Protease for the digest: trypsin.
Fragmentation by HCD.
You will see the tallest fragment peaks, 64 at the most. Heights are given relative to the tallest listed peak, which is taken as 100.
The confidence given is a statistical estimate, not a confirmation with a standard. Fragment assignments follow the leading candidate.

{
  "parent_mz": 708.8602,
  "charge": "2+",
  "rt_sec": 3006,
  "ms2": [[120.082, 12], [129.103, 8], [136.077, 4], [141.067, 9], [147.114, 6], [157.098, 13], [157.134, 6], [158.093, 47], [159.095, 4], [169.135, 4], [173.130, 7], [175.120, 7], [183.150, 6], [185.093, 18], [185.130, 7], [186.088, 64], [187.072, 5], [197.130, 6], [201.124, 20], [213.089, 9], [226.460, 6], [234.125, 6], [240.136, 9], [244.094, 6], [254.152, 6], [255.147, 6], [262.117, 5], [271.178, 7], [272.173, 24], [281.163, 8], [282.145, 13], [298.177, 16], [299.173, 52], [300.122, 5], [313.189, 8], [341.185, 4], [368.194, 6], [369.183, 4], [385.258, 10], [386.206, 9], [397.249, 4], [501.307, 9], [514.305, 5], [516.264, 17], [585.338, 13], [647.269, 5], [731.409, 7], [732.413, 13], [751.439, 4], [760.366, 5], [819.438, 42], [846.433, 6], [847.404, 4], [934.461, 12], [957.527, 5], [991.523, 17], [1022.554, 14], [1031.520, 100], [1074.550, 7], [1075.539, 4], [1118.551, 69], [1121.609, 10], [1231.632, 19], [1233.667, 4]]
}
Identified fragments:
175.12 → y1
272.17 → y2
385.26 → y3
514.31 → y4
585.34 → y5
732.41 → y6
819.44 → y7
934.46 → y8
1031.52 → y9
516.26 → y9^2+
1118.55 → y10
1231.63 → y11
186.09 → b2
299.17 → b3
386.21 → b4
255.15 → y2-NH3
281.16 → b3-H2O
282.15 → b3-NH3
368.19 → b4-H2O
369.18 → b4-NH3
158.09 → a2
271.18 → a3
157.10 → internal-SP-CO
157.13 → internal-AL-CO
173.13 → internal-LS-CO
185.09 → internal-SP
185.13 → internal-AL
201.12 → internal-LS
213.09 → internal-PD
298.18 → internal-LSP
300.12 → internal-SPD
647.27 → internal-PDSFAE
120.08 → F immonium
159.10 → a2 13C
Rank 1: NALSPDSFAEIPR
Match confidence: confident
Mods: none; Molecular formula: C62H97N17O21; Monoisotopic mass: 1415.7045 Da; Intensity explained: 77%; Bonds covered: 11 of 12; Observed mass: 1415.706 Da; Residues whose order the peaks leave open: N1-A2